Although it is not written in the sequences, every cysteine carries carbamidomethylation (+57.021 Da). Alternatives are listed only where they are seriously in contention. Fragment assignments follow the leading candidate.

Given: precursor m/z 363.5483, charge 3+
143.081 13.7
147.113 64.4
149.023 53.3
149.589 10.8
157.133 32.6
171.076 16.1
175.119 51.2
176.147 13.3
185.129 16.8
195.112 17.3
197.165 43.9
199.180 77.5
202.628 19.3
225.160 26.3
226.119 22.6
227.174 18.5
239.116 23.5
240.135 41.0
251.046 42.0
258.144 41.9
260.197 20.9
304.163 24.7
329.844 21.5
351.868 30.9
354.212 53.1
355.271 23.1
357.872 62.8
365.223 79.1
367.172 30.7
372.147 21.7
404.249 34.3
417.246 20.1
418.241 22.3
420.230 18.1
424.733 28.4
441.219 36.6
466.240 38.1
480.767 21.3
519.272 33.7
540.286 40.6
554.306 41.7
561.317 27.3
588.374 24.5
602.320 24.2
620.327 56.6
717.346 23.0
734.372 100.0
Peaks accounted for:
| m/z | ion |
|---|---|
| 147.11 | y1 |
| 404.25 | y3 |
| 202.63 | y3++ |
| 519.27 | y4 |
| 620.33 | y5 |
| 734.37 | y6 |
| 480.77 | y8++ |
| 355.27 | b3 |
| 258.14 | y2-H2O |
| 602.32 | y5-H2O |
| 717.35 | y6-NH3 |
| 225.16 | b2-NH3 |
| 357.87 | precursor-NH3+++ |
Peptide: KLINTDKEK
Chance of being right: 99%
Mods: none; Monoisotopic mass: 1087.6237 Da; Error: -0.6 ppm; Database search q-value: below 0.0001; From protein: Protein transport protein Sec24C (SEC24C, P53992); Species: Homo sapiens; Order not shown by the fragments: K7-E8

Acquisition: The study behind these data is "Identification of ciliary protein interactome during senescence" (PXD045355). Taxonomy: Homo sapiens. The study asks how the ciliary protein FBF1 moves from the ciliary base to the nucleus during senescence in stressed renal epithelial cells. BirA-based proximity labelling with FBF1 as bait (compared with BirA alone) was done in unirradiated cells and 10 days after ionizing radiation. APEX2 proximity labelling with CENEXIN1 (ODF2) as bait (compared with APEX2 alone) identified further interactors. Sample conditions: strain: RPTEC/TERT1; material: renal proximal tubular epithelial cells; genotype: APEX2 only; extract: streptavidin enrichment of biotinylated proteins. Digestion: trypsin. The measurements were made on Q Exactive.